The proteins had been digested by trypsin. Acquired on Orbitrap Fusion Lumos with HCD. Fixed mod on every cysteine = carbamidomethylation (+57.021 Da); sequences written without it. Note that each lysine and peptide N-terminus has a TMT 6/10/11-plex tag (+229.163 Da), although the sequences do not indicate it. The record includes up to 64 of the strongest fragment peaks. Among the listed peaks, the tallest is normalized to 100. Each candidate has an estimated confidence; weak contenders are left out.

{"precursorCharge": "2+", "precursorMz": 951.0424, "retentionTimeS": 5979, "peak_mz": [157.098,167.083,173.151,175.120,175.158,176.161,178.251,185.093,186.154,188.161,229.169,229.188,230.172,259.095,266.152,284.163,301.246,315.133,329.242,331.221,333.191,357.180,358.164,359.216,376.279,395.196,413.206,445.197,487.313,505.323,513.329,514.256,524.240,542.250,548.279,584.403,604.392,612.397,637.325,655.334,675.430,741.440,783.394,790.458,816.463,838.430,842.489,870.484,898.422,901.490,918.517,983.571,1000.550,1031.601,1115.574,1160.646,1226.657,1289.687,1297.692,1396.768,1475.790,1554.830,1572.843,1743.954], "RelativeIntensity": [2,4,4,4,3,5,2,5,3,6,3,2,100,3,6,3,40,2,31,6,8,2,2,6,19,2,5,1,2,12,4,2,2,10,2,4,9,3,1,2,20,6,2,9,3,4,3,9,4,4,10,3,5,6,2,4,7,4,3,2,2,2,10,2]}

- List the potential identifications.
  VPSVEEIQDAVEK (99%)

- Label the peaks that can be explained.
  157.10 = internal PS-CO, 167.08 = internal PS-H2O, 185.09 = internal PS, 230.17 = cleaved tag, 259.10 = internal EE, 266.15 = internal PSV-H2O, 284.16 = internal PSV, 301.25 = a1, 315.13 = internal QDA, 329.24 = b1, 357.18 = internal IQD, 358.16 = internal VEE, 376.28 = y1, 413.21 = internal PSVE, 445.20 = internal SVEE, 487.31 = y2-H2O, 505.32 = y2, 513.33 = b3, 542.25 = internal PSVEE, 584.40 = a4, 604.39 = y3, 612.40 = b4, 655.33 = internal PSVEEI, 675.43 = y4, 741.44 = b5, 790.46 = y5, 842.49 = a6, 870.48 = b6, 901.49 = y6-NH3, 918.52 = y6, 983.57 = b7, 1031.60 = y7, 1160.65 = y8, 1226.66 = b9, 1289.69 = y9, 1297.69 = b10, 1396.77 = b11, 1475.79 = y11, 1554.83 = y12-H2O, 1572.84 = y12

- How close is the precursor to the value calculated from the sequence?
  The deviation from the calculated m/z of 951.0352 is +7.5 ppm.

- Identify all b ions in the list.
  b1, b3, b4, b5, b6, b7, b9, b10 and b11.

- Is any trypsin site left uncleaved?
  Zero.

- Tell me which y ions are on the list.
  y1, y2, y3, y4, y5, y6, y7, y8, y9, y11 and y12.